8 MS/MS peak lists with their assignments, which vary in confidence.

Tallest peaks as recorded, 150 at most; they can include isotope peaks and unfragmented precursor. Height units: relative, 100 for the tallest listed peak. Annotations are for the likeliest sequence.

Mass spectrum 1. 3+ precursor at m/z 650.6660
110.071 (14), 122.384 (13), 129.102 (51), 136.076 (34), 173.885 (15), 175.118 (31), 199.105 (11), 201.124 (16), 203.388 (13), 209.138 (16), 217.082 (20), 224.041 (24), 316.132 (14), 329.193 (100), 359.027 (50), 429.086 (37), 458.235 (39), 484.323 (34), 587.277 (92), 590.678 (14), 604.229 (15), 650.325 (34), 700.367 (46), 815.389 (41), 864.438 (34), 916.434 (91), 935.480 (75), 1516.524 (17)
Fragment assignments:
175.118,y1
329.193,y3
458.235,y4
587.277,y5
700.367,y6
815.389,y7
916.434,y8
864.438,b8
935.480,b9
201.124,int IS
217.082,int TD
136.076,Y immonium
Suggested sequence: KISAETYAAVTDIEEPGR
Estimated confidence: 99%

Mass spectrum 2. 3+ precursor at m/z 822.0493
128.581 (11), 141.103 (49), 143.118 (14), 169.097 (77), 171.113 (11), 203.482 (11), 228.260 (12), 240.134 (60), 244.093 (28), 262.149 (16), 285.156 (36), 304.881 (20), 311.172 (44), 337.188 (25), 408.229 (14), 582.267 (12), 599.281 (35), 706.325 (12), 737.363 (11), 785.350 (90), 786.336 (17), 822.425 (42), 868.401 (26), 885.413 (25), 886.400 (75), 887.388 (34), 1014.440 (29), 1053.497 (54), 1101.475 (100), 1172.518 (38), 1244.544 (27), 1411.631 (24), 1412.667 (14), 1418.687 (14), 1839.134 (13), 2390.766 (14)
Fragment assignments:
262.149,y2
785.350,y7
886.400,y8
1014.440,y9
1101.475,y10
1172.518,y11
1411.631,y14
706.325,y14++
171.113,b2
285.156,b3
599.281,b7
885.413,b11
1053.497,b13
143.118,a2
141.103,int AP-CO
169.097,int AP
240.134,int AAP
244.093,int NE
311.172,int AAPA
337.188,int APAP
Suggested sequence: GLNEAGGGSAAPAPAAASQTGESSYSR
Estimated confidence: 90%

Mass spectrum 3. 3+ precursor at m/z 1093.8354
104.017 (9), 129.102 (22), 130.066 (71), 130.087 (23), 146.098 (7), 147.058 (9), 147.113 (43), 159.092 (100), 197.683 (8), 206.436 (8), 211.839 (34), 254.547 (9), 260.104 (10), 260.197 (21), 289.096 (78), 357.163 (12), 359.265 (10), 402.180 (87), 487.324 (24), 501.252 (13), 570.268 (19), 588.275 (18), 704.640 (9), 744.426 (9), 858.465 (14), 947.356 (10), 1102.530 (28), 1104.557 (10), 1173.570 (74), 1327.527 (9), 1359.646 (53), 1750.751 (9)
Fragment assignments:
147.113,y1
260.197,y2
359.265,y3
487.324,y4
744.426,y7
858.465,y8
1102.530,y10
1173.570,y11
1359.646,y12
289.096,b2
402.180,b3
501.252,b4
588.275,b5
129.102,y1-H2O
130.087,y1-NH3
570.268,b5-H2O
147.058,a1
260.104,int MQ
159.092,W immonium
Suggested sequence: C[+71.0371]NIVSPGSTETDMQWSLWADENGAEQVIK
Estimated confidence: 90%

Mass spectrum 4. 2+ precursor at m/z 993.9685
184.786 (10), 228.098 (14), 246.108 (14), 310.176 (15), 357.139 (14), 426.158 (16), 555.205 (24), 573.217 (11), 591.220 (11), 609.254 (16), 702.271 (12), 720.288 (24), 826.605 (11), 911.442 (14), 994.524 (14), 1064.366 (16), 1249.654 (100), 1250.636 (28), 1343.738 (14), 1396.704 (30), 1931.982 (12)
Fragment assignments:
310.176,y2
911.442,y8
1249.654,y11
1396.704,y12
246.108,b3
591.220,b6
228.098,b3-H2O
357.139,b4-H2O
573.217,b6-H2O
720.288,b7-H2O
Suggested sequence: SGTESEFPLQNTGSLEYK
Estimated confidence: 90%

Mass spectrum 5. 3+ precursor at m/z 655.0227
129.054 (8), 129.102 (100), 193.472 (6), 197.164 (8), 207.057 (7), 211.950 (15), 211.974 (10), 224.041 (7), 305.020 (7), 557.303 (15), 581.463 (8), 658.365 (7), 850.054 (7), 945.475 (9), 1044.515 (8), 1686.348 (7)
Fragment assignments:
557.303,y5
945.475,y9
1044.515,y10
129.102,y1-H2O
Suggested sequence: KLLDGTYKVDTATPANQK
Estimated confidence: 60%
Next best: other (40%)

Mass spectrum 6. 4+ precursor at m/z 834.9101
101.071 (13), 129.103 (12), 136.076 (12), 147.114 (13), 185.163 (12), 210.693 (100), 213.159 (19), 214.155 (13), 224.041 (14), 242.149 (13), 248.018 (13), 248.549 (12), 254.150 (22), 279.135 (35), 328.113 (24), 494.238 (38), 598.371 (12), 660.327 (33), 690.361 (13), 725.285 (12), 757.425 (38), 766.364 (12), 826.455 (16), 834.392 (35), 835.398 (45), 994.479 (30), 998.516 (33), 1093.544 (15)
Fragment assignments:
147.114,y1
766.364,y6
994.479,y8
1093.544,y9
494.238,b4
690.361,b6
129.103,y1-H2O
328.113,int PDD
101.071,Q immonium
Suggested sequence: HDIQPVNTINNGAIASIPDDSAVEVNC[+71.0371]VMTK
Estimated confidence: 60%
Next best: other (40%)

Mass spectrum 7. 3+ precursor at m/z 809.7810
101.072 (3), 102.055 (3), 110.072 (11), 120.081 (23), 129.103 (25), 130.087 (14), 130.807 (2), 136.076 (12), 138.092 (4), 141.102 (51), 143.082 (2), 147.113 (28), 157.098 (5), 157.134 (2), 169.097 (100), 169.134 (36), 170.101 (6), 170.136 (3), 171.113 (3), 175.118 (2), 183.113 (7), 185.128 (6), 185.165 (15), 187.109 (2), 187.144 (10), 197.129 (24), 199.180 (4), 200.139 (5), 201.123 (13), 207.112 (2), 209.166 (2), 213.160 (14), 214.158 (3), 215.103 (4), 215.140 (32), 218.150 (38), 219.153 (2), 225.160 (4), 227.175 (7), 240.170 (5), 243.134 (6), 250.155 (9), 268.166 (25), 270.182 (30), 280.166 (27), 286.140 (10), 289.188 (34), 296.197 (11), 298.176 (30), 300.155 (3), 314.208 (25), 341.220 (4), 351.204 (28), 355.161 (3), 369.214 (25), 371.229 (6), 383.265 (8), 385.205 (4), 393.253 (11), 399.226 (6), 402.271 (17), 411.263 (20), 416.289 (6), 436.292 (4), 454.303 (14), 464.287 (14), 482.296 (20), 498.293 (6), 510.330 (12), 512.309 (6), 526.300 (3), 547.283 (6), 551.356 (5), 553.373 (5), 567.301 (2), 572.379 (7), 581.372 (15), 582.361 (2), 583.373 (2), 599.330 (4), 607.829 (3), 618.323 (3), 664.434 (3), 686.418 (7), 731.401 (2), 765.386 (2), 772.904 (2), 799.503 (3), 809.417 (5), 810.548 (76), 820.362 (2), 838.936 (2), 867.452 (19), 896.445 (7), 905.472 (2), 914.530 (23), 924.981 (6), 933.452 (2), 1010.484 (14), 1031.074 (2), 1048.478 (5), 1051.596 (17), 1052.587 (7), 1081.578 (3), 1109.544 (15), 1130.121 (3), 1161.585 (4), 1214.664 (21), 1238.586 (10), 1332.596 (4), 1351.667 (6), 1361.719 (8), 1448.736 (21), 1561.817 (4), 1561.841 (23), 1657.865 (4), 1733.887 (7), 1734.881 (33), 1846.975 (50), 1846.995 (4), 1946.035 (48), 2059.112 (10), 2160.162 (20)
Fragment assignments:
147.113,y1
218.150,y2
289.188,y3
402.271,y4
572.379,y6
686.418,y7
799.503,y8
914.530,y9
1051.596,y10
526.300,y10++
1214.664,y11
607.829,y11++
1361.719,y12
1448.736,y13
1561.841,y14
838.936,y15++
1733.887,y16
867.452,y16++
1846.975,y17
1946.035,y18
2059.112,y19
2160.162,y20
1130.121,y21++
169.097,b2
268.166,b3
369.214,b4
482.296,b5
581.372,b6
129.103,y1-H2O
130.087,y1-NH3
200.139,y2-H2O
201.123,y2-NH3
772.904,y14-NH3++
250.155,b3-H2O
351.204,b4-H2O
464.287,b5-H2O
141.102,a2
240.170,a3
341.220,a4
454.303,a5
553.373,a6
143.082,int AA
157.134,int LA-CO
169.134,int PV-CO
171.113,int IG
185.128,int LA
185.165,int LV-CO
187.144,int TL-CO
197.129,int PV
199.180,int LL-CO
213.160,int LV
215.140,int TL
227.175,int LL
270.182,int VIG
280.166,int PVT-H2O
286.140,int IGD
296.197,int VTL-H2O
298.176,int PVT
314.208,int VTL
383.265,int LVIG
385.205,int VIGD
399.226,int IGDL
411.263,int PVTL
510.330,int PVTLV
110.072,H immonium
120.081,F immonium
136.076,Y immonium
170.101,b2 isotope
170.136,int PV-CO isotope
219.153,y2 isotope
Suggested sequence: APVTLVIGDLSFYHDLNGLLAAK
Estimated confidence: 99%

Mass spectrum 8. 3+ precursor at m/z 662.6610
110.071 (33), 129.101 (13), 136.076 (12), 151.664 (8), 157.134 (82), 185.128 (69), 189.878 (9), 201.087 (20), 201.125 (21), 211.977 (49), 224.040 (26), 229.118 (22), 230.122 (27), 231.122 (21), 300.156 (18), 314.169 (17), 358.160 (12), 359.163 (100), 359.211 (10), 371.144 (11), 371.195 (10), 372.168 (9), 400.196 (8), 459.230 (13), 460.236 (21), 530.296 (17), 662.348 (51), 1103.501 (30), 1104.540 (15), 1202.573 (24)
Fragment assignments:
530.296,y5
1103.501,y10
1202.573,y11
185.128,b2
314.169,b3
157.134,a2
300.156,int AEV
400.196,int YHV
110.071,H immonium
136.076,Y immonium
Suggested sequence: IAEVAYHVNQDTDNIGAR
Estimated confidence: 90%

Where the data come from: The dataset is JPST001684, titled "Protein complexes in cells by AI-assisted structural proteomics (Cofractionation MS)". The sample was sourced from Bacillus subtilis subsp. subtilis str. 168. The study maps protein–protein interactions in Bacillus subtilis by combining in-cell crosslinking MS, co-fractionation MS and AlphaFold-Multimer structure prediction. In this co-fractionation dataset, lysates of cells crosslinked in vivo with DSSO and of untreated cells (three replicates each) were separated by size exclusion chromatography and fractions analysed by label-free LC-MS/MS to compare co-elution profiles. Digestion was done with trypsin. Acquisition was done on Q Exactive.